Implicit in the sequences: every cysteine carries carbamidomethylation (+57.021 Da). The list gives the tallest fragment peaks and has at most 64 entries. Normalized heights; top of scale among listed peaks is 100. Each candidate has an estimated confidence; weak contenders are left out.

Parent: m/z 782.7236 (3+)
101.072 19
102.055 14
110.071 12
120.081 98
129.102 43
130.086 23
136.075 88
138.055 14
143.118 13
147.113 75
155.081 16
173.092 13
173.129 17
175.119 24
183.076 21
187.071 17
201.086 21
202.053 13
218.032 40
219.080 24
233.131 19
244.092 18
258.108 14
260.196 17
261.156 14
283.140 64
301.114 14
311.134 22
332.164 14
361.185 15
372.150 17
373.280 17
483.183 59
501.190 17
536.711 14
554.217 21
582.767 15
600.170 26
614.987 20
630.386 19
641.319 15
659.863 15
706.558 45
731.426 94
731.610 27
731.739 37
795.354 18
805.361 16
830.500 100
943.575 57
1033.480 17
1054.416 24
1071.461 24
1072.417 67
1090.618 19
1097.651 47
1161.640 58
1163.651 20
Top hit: EAGAGDAEADQGIAM[Oxidation]LVTQELLK - 99%
Elemental formula: C98H164N26O38S
Calculated monoisotopic mass: 2345.1421 Da
Matched intensity: 57%
Bond coverage: 13 of 22
Protein match: R3H and coiled-coil domain-containing protein 1 (R3hcc1, Q8BSI6)
Position in protein: 173-195
Organism: Mus musculus
Precursor neutral mass: 2345.149 Da
Order taken from the database: E1-A2, A4-D6, A7-G12, Q19-E20
Fragment ions:
immonium Q 101.072
a(1) 102.055
y(1)-H2O 129.102
y(1)-NH3 130.086
y(1) 147.113
a(2) 173.092
b(2)-H2O 183.076
internal DA 187.071
b(2) 201.086
internal AM[Oxidation] 219.080
internal DQ 244.092
b(3) 258.108
y(2) 260.196
internal DQG 301.114
b(4)-H2O 311.134
internal IAM[Oxidation] 332.164
internal ADQG 372.150
y(3) 373.280
b(6)-H2O 483.183
b(6) 501.190
b(7)-H2O 554.217
y(5) 630.386
y(6) 731.426
y(7) 830.500
y(8) 943.575
b(12)-H2O 1054.416
b(12) 1072.417
y(9) 1090.618
y(10)-CH4SO 1097.651
y(10) 1161.640

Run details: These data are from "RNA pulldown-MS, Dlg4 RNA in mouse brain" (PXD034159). Material from Mus musculus was analysed. The sample: material: brain lysate; extract: RNA pulldown eluate (biotin elution). The proteins were cleaved with trypsin. Acquisition was done on Q Exactive HF.